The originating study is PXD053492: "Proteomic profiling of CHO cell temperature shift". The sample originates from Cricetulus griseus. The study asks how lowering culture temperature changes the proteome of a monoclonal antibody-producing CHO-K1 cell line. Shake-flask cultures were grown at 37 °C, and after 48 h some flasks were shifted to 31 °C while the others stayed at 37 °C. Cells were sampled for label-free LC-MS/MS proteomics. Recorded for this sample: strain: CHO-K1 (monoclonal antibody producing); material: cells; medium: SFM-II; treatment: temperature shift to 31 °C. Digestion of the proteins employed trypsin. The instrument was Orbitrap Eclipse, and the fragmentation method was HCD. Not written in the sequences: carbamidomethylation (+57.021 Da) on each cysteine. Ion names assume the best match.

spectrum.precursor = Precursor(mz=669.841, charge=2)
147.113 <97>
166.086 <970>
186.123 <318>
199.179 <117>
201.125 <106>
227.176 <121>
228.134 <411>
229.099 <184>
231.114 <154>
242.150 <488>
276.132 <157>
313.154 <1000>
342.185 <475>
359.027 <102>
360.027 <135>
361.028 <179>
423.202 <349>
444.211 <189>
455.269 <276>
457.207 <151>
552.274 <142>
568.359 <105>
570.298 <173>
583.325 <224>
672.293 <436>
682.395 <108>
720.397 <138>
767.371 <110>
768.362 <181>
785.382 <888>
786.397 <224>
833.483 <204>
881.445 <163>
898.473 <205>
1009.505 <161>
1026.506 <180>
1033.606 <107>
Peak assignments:
mz,ion
166.086,y1
199.179,int. LL-28
227.176,int. LL
228.134,b2
229.099,int. PM
242.150,int. LQ
276.132,int. QF
313.154,y2
342.185,int. PML
423.202,y3-18
444.211,b4
455.269,int. PMLL
583.325,int. PMLLQ
672.293,b6
767.371,b7-18
768.362,b7-17
785.382,b7
881.445,b8-17
898.473,b8
1009.505,b9-17
ID: LNTDPMLLQFF (99%)
Modifications: none; Chemical formula: C63H95N13O17S; Theoretical neutral mass: 1337.6690 Da; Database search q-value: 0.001